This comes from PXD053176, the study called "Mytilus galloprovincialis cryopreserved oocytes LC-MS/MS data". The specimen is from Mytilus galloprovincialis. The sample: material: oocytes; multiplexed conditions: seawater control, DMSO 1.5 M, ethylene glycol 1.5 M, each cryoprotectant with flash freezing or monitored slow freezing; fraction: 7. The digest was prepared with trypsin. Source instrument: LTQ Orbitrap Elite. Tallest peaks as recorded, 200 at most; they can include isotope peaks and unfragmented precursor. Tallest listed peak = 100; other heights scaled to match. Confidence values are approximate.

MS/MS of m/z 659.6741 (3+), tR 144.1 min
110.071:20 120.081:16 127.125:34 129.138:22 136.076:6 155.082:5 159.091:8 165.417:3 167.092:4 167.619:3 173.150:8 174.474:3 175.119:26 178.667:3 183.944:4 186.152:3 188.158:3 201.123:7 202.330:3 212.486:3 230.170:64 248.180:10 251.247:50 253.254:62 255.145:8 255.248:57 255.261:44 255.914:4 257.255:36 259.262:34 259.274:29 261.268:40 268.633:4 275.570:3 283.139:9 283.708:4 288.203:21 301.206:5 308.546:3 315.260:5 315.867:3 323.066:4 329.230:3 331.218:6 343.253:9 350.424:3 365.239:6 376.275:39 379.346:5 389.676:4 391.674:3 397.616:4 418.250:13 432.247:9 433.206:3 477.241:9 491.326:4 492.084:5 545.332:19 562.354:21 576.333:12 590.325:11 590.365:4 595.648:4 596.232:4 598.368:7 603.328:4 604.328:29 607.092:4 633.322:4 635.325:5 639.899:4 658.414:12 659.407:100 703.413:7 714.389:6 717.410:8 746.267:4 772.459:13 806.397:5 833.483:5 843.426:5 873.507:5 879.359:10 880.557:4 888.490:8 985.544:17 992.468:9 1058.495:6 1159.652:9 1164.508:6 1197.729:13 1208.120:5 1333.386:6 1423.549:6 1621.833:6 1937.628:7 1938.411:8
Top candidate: (+229.16)-TSWIC(+57.02)DPGQILSSQR
P(correct): 99%
Chemical formula: C82[13C]4H138N23[15N]O27S; Precursor mass error: +0.8 ppm; Share of listed intensity explained: 23%; Bond coverage: 10 of 14; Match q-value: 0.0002
Explained peaks: 127.125 tag reporter, 129.138 tag reporter, 159.091 immonium W, 175.119 y1, 230.170 tag ion, 331.218 b1, 418.250 b2, 477.241 y4, 576.333 a3, 590.325 y5, 604.328 b3, 703.413 y6, 717.410 b4, 888.490 y8, 985.544 y9, 992.468 b6